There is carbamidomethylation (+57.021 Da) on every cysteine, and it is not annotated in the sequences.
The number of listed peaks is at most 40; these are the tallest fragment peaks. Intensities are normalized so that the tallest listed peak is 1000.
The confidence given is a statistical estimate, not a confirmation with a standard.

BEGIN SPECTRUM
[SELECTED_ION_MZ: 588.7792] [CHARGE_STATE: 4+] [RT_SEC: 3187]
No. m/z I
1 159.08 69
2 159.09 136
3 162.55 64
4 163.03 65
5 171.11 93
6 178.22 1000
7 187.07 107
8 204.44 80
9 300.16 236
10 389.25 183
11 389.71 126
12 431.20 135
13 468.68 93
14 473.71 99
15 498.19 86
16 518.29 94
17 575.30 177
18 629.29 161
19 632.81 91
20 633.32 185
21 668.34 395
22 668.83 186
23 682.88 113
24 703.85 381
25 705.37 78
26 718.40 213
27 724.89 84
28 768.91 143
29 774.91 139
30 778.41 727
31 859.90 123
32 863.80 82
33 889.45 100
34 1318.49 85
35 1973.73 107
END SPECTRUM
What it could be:
- LGEMWNNTAADDKQPYEK[GG]K [fairly high, 90%]
- LGEMWNNTAADDKQPYEKK[GG] [very low, 10%]
Elemental formula: C101H154N28O35S | Precursor error: +1.1 ppm | Explained intensity: 51% | Bond coverage: 10 of 18 | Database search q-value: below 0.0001 | Protein: High mobility group protein B1 (HMGB1, P09429)
Peak labels, taking the likeliest candidate: y2 at 389.25; y3 at 518.29; y5 at 778.41; y5^2 at 389.71; y8^2 at 575.30; y9^2 at 632.81; y10^2 at 668.34; y11^2 at 703.85; b2 at 171.11; b3 at 300.16; b4 at 431.20; y6-NH3 at 889.45; y14-NH3^2 at 859.90; int(GE-CO) at 159.08; int(GE) at 187.07; immonium W at 159.09

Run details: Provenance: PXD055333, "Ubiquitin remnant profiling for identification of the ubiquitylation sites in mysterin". The sample was obtained from Homo sapiens. The sample: strain: HEK293T; material: cells; extract: K-ε-GG ubiquitin remnant peptide enrichment. Digested with trypsin. Which instrument and fragmentation? Orbitrap Fusion Lumos and HCD.